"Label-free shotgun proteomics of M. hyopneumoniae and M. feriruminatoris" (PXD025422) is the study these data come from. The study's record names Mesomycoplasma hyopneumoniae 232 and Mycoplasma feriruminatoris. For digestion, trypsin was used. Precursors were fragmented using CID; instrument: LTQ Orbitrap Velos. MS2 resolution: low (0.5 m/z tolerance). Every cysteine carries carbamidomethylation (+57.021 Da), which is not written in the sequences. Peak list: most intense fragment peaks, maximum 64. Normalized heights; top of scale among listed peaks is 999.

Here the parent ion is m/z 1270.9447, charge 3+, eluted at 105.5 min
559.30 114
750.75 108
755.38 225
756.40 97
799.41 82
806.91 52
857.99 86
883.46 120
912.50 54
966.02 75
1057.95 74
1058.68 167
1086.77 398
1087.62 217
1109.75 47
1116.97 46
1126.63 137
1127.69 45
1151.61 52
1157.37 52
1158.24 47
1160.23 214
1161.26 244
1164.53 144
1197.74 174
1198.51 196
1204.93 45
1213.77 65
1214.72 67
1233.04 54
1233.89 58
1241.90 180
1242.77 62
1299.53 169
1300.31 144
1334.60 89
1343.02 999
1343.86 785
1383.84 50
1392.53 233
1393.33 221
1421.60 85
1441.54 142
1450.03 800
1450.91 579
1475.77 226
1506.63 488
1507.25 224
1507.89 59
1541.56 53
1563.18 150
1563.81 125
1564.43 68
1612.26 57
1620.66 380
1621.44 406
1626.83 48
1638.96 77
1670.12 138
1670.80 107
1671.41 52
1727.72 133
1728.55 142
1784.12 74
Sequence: DQLDVDLLDVSDYFGGQSETITSN(deam)SQVKPVPASER
Match probability: 0.70
Other possibilities: DQLDVDLLDVSDYFGGQSETITSNSQ(deam)VKPVPASER (0.15)
From protein: Uncharacterized protein (mhp493, Q600G2) | Residues: 321-355 | Species: Mesomycoplasma hyopneumoniae
Annotated peaks, assuming the first: 559.30 -> y5, 755.38 -> y7, 756.40 -> y7+i, 799.41 -> b7, 857.99 -> y16²⁺, 883.46 -> y8, 912.50 -> b8, 966.02 -> y18²⁺, 1058.68 -> y20²⁺, 1086.77 -> y21²⁺, 1126.63 -> b10, 1127.69 -> b10+i, 1151.61 -> y22-H2O²⁺, 1197.74 -> y11, 1213.77 -> b11, 1299.53 -> y24²⁺, 1334.60 -> y25-NH3²⁺ or y25-H2O²⁺, 1343.02 -> y25²⁺, 1383.84 -> y26-H2O²⁺, 1392.53 -> y26²⁺, 1450.03 -> y27²⁺, 1506.63 -> y28²⁺, 1563.18 -> y29²⁺, 1620.66 -> y30²⁺ or b14-H2O, 1626.83 -> b30²⁺, 1638.96 -> b14, 1670.12 -> y31²⁺, 1727.72 -> y32²⁺